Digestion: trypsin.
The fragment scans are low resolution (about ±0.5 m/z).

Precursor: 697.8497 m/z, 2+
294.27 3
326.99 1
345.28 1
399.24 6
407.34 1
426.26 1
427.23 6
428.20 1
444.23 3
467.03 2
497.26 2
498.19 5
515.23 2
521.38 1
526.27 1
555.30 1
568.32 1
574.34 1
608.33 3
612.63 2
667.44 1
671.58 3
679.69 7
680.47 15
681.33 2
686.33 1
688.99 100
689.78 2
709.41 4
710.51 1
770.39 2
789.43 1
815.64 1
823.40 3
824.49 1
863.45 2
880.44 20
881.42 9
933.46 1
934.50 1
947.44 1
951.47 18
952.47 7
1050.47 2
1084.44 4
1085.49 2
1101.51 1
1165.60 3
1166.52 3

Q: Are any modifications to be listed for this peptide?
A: No, there is none to report.

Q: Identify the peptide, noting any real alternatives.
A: QTDVAGNTSNIFK (prob. 0.99)

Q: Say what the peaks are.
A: [(294.27, "y2"), (608.33, "y5"), (709.41, "y6"), (823.40, "y7"), (880.44, "y8"), (951.47, "y9"), (1165.60, "y11"), (444.23, "b4"), (515.23, "b5"), (686.33, "b7"), (1101.51, "b11"), (427.23, "b4-NH3"), (498.19, "b5-NH3"), (770.39, "b8-NH3"), (1084.44, "b11-NH3"), (688.99, "parent-H2O^2+"), (428.20, "b4-NH3 13C"), (710.51, "y6 13C"), (824.49, "y7 13C"), (881.42, "y8 13C"), (952.47, "y9 13C"), (1085.49, "b11-NH3 13C"), (1166.52, "y11 13C")]

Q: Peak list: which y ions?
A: y2, y5, y6, y7, y8, y9 and y11.

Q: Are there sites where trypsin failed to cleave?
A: No missed cleavages.